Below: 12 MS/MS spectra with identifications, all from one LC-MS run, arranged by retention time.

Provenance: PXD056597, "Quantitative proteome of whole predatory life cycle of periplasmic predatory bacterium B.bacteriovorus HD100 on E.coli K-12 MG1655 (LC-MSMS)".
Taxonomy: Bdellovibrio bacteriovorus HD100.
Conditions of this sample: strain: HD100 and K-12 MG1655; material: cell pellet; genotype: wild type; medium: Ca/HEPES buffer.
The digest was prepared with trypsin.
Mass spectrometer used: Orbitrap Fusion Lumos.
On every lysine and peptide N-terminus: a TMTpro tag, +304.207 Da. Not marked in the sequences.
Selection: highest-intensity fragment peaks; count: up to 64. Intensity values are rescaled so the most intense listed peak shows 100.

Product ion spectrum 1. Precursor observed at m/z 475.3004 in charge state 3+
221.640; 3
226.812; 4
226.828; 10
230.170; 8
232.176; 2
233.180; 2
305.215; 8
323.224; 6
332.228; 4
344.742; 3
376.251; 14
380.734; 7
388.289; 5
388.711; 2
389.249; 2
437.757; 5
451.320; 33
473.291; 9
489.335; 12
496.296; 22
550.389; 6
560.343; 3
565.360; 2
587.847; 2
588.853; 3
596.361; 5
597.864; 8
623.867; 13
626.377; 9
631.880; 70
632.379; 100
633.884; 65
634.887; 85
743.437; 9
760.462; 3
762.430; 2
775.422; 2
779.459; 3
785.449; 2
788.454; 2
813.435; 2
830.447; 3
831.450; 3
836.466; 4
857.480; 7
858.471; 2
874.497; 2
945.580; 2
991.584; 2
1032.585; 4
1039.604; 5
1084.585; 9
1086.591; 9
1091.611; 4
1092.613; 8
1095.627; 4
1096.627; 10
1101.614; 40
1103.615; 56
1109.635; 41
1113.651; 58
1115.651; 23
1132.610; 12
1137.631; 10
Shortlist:
  ALRDNVK - 0.90
Fragment assignments: y1 (451.320) | b1 (376.251) | b2 (489.335) | b4-NH3 (743.437) | cleaved tag (305.215) | b5-NH3 (857.480) | b4++ (380.734) | y2 (550.389) | b3++ (323.224) | b5++ (437.757) | b4 (760.462) | y4 (779.459) | b5 (874.497) | y4-NH3 (762.430)

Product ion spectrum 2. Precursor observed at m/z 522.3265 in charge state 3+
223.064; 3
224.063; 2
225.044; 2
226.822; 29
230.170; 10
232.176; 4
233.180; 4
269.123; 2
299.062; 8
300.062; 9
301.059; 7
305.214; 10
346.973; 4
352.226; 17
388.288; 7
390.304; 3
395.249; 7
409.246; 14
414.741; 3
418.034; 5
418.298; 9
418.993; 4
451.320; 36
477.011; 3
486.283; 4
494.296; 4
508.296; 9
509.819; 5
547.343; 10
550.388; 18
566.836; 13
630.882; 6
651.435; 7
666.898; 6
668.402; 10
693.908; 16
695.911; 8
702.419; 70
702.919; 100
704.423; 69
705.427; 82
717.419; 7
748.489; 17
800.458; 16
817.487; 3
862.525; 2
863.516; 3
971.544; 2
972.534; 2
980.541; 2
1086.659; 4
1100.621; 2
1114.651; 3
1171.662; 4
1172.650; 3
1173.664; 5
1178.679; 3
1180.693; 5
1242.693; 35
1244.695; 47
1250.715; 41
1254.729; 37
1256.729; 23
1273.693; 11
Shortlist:
  LERNPTVK - 0.99
Fragment assignments: y1 (451.320) | y2 (550.388) | y4 (748.489) | b3++ (352.226) | b4-NH3 (800.458) | b4++ (409.246) | b2 (547.343) | cleaved tag (305.214) | b6++ (508.296) | b1 (418.298) | y3 (651.435) | y6++ (509.819) | a7 (1086.659) | a1 (390.304) | b4 (817.487) | b7 (1114.651) | y5 (862.525)

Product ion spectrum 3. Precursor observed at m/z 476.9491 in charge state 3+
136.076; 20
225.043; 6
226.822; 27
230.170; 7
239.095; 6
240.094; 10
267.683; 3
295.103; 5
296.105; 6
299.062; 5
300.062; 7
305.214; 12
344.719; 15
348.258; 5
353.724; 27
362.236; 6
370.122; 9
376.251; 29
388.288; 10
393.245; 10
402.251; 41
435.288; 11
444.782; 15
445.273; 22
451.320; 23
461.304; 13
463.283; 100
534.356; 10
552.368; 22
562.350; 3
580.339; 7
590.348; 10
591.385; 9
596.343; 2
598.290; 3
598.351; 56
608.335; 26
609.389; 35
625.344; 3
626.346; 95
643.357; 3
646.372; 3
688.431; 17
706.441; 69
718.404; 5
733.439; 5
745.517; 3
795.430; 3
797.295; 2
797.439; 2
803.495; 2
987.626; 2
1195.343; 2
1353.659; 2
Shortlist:
  ASYPPGTK - 0.99
Fragment assignments: b2 (463.283) | b3 (626.346) | y4 (706.441) | a3 (598.351) | y5++ (402.251) | y3 (609.389) | b1 (376.251) | y4++ (353.724) | b3-H2O (608.335) | y1 (451.320) | y2 (552.368) | b2-H2O (445.273) | immonium Y (136.076) | y4-H2O (688.431) | y4-H2O++ (344.719) | cleaved tag (305.214) | a2 (435.288) | y2-H2O (534.356) | y5-H2O++ (393.245) | a1 (348.258) | y2-H2O++ (267.683) | y5 (803.495)

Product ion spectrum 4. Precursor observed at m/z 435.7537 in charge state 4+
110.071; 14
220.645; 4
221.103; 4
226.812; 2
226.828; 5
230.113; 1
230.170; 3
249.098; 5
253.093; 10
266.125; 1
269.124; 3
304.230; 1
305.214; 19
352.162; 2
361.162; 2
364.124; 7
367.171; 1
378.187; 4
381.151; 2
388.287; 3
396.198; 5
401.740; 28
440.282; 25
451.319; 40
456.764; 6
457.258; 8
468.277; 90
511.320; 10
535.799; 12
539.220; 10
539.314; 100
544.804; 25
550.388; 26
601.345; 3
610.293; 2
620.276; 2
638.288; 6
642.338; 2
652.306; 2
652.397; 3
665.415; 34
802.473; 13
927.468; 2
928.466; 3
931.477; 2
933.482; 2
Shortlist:
  YAIGTQHDVK - 0.99
Fragment assignments: b2 (539.314) | b1 (468.277) | y1 (451.319) | y3 (665.415) | y4++ (401.740) | y2 (550.388) | a1 (440.282) | y7++ (544.804) | cleaved tag (305.214) | immonium H (110.071) | y4 (802.473) | y7-H2O++ (535.799) | a2 (511.320) | int. HD (253.093) | y5-NH3++ (457.258) | y5-H2O++ (456.764) | y8++ (601.345) | b3 (652.397) | int. QHD (381.151) | int. HDV (352.162) | int. TQ (230.113) | int. TQH (367.171) | int. QH (266.125)

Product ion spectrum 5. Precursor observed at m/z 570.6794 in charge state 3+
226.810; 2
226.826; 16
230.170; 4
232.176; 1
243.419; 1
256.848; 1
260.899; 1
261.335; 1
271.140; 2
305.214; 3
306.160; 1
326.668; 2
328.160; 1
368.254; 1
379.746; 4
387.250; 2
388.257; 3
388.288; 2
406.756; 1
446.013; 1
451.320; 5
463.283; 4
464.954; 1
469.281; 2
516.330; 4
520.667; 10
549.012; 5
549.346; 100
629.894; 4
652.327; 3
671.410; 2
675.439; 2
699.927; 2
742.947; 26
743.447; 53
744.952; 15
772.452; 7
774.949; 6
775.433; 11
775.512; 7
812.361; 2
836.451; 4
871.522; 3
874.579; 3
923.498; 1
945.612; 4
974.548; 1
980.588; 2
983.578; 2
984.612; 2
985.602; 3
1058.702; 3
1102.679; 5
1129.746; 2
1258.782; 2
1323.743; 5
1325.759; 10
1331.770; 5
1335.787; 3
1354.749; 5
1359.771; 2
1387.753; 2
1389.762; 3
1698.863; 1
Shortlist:
  M(+15.99)EALAVPAKR - 0.90
Fragment assignments: p-CH4SO+++ (549.346) | y4 (775.512) | b5-CH4SO (772.452) | y9++ (629.894) | y6 (945.612) | y4-NH3++ (379.746) | b5 (836.451) | b3 (652.327) | y4++ (388.257) | cleaved tag (305.214) | y7 (1058.702) | b6-CH4SO (871.522) | y5 (874.579) | y8 (1129.746) | y9 (1258.782)

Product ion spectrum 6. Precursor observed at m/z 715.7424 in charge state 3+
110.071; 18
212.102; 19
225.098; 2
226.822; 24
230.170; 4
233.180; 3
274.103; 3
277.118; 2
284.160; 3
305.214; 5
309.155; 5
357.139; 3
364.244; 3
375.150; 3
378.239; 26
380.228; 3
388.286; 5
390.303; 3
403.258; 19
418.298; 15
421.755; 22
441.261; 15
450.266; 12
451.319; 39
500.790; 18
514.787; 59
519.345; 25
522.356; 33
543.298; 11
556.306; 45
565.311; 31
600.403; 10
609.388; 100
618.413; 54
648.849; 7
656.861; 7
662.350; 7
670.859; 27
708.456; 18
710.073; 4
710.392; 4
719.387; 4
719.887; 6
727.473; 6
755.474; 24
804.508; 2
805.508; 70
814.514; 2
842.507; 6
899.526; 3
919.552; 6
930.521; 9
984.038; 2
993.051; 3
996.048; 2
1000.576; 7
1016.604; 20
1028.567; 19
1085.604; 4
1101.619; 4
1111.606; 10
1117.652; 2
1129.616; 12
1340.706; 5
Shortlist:
  ITVHSGETPNPVSAK - 0.99
Fragment assignments: y3 (609.388) | y5 (805.508) | b7++ (514.787) | b3 (618.413) | b8-H2O++ (556.306) | y1 (451.319) | y2 (522.356) | b8++ (565.311) | b10++ (670.859) | b4++ (378.239) | b2 (519.345) | b4 (755.474) | b5++ (421.755) | y7 (1016.604) | b7 (1028.567) | y5++ (403.258) | int. PN (212.102) | y4 (708.456) | immonium H (110.071) | b1 (418.298) | b6-H2O++ (441.261) | b8 (1129.616) | b6++ (450.266) | b3-H2O (600.403) | b8-H2O (1111.606) | b10-NH3++ (662.350) | a7 (1000.576) | a4 (727.473) | b5 (842.507) | y6 (919.552) | b11++ 13C (719.887) | b10 (1340.706) | int. PNP (309.155) | cleaved tag (305.214) | b11++ (719.387) | a8 (1101.619) | p-NH3+++ (710.073) | a1 (390.303) | int. PVS (284.160) | b6 (899.526) | int. SGE (274.103) | int. SGET (375.150) | int. HS (225.098) | y8 (1117.652) | a5 (814.514)

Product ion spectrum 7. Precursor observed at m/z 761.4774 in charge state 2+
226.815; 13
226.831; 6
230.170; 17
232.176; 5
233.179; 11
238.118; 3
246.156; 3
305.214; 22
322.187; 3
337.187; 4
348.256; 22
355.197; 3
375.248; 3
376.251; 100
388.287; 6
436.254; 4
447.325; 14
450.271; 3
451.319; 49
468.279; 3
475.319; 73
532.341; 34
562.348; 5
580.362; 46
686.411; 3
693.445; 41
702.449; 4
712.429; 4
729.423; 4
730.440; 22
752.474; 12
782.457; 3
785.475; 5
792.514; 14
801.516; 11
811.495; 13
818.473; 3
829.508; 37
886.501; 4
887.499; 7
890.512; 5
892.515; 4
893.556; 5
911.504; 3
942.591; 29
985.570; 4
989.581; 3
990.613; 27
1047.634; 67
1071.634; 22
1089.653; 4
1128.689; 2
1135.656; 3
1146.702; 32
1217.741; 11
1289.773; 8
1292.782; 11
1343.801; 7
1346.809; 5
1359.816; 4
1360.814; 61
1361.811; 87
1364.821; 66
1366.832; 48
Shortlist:
  AVGPTVIEK - 0.99
Fragment assignments: b1 (376.251) | b2 (475.319) | y7 (1047.634) | y1 (451.319) | y2 (580.362) | y3 (693.445) | b6 (829.508) | b3 (532.341) | y8 (1146.702) | b7 (942.591) | y6 (990.613) | a1 (348.256) | cleaved tag (305.214) | b8 (1071.634) | b5 (730.440) | a2 (447.325) | y4 (792.514) | b6-H2O (811.495) | p-H2O++ (752.474) | a6 (801.516) | y2-H2O (562.348) | y5 (893.556) | b5-H2O (712.429) | a5 (702.449) | int. VGPT (355.197) | y8-H2O (1128.689)

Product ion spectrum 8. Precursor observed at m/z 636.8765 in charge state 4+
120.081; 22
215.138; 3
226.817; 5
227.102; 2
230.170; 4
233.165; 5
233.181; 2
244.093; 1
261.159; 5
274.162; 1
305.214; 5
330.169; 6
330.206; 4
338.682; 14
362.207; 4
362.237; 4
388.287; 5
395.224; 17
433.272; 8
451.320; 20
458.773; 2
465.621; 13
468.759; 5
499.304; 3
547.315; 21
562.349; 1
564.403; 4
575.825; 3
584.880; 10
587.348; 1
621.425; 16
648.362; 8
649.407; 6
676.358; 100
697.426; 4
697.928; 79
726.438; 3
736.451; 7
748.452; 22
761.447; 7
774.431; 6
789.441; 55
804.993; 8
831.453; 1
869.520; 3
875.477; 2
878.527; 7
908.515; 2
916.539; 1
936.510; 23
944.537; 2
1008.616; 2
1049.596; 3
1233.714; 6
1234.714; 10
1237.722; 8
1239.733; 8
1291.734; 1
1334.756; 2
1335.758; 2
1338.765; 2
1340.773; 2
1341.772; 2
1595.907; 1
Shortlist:
  GANEIFLTPEKDGLK - 0.99
Fragment assignments: b4 (676.358) | y7++ (697.928) | b5 (789.441) | b6 (936.510) | immonium F (120.081) | y8++ (748.452) | b3 (547.315) | y1 (451.320) | y3 (621.425) | y7+++ (465.621) | y5++ (584.880) | a4 (648.362) | y9++ (804.993) | b2 (433.272) | y10++ (878.527) | y4 (736.451) | a5 (761.447) | int. PEKD (774.431) | y6++ (649.407) | cleaved tag (305.214) | int. IF (261.159) | int. IF-CO (233.165) | y2 (564.403) | b1 (362.237) | int. FLT (362.207) | b7 (1049.596) | int. LT (215.138) | y10-H2O++ (869.520) | y8+++ (499.304) | a6 (908.515) | int. PEKDGL (944.537) | int. PE (227.102) | int. EK (562.349) | int. PEKDG (831.453) | int. NE (244.093)

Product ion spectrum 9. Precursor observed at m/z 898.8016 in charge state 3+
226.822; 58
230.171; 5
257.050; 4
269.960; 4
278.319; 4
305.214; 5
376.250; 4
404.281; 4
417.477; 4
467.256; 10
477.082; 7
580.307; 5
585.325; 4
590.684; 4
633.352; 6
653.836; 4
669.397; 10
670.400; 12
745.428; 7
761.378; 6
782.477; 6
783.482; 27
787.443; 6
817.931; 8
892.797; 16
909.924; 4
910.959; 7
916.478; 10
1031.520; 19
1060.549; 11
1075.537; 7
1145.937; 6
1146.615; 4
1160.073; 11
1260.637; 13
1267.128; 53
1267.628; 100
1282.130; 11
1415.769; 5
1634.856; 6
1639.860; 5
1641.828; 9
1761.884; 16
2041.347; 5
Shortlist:
  AQESGRPEFQSLWSGQGLGSLR - 0.99
Fragment assignments: y19++ (1031.520) | y16 (1761.884) | p-H2O+++ (892.797) | b21++ (1260.637) | y21++ (1160.073) | y10 (1060.549) | b6-NH3 (916.478) | b6++ (467.256) | b12++ (817.931) | b13++ (910.959) | b17++ (1075.537) | b11++ (761.378) | b12 (1634.856) | b3 (633.352) | y8 (787.443) | b8++ (580.307) | cleaved tag (305.214) | b1 (376.250) | y6-NH3 (585.325) | b9++ (653.836)

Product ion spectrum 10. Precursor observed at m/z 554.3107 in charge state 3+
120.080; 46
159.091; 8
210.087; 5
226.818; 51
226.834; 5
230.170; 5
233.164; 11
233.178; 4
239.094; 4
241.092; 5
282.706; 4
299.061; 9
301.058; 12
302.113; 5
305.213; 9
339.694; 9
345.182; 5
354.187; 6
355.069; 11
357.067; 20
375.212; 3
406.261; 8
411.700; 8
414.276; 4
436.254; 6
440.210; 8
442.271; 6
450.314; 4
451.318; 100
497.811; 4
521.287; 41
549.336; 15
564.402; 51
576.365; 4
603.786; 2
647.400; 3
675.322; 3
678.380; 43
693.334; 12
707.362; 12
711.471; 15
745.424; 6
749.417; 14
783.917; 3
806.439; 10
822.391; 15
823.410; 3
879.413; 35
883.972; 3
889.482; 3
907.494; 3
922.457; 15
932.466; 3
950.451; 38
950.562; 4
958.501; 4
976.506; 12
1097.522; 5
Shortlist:
  TDWDGAFLK - 0.99
Fragment assignments: y1 (451.318) | y2 (564.402) | immonium F (120.080) | b2 (521.287) | b6 (950.451) | b5 (879.413) | b4 (822.391) | a6 (922.457) | y3 (711.471) | b3 (707.362) | cleaved tag (305.213) | immonium W (159.091) | b1 (406.261) | b7 (1097.522) | int. DW (302.113) | y2++ (282.706)

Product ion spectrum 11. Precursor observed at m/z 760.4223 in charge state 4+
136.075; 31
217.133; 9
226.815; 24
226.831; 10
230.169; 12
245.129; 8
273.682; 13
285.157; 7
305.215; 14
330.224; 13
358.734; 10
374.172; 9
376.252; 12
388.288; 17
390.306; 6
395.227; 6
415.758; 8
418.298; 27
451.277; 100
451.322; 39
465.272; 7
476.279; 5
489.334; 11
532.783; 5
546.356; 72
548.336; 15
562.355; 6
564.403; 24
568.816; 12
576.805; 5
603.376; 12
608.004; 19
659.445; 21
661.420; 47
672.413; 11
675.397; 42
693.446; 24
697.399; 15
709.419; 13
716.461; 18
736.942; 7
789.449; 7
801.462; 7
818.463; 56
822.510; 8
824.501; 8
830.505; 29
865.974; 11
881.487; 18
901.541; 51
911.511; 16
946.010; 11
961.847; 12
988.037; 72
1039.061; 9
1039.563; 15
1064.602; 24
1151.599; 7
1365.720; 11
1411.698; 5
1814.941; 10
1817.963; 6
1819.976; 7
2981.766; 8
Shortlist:
  IQIGNAYPFEEEKSMEIK - 0.99
Fragment assignments: b2 (546.356) | y11++ (988.037) | b6 (901.541) | y1 (451.322) | immonium Y (136.075) | b5 (830.505) | b1 (418.298) | y2 (564.403) | b7 (1064.602) | y3 (693.446) | b3 (659.445) | b4 (716.461) | y5 (911.511) | cleaved tag (305.215) | y6++ (672.413) | y9++ (865.974) | int. PF-CO (217.133) | int. PFE (374.172) | int. PF (245.129) | y8++ (801.462) | int. IGN (285.157) | y7++ (736.942) | a1 (390.306) | int. EK (562.355)

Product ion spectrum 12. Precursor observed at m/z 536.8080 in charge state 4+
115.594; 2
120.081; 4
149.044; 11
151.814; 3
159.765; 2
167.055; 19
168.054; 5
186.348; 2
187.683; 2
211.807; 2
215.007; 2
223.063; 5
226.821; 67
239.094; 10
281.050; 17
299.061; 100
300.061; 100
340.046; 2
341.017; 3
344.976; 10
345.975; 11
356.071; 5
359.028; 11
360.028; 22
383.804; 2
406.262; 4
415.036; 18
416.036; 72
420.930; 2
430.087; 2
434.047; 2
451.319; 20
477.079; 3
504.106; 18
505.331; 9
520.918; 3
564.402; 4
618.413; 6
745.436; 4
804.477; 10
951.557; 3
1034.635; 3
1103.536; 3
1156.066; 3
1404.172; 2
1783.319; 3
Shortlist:
  TVLEGFLAQDDSLK - 0.90
Fragment assignments: y1 (451.319) | b5 (804.477) | b2 (505.331) | b3 (618.413) | b1 (406.262) | y2 (564.402) | immonium F (120.081)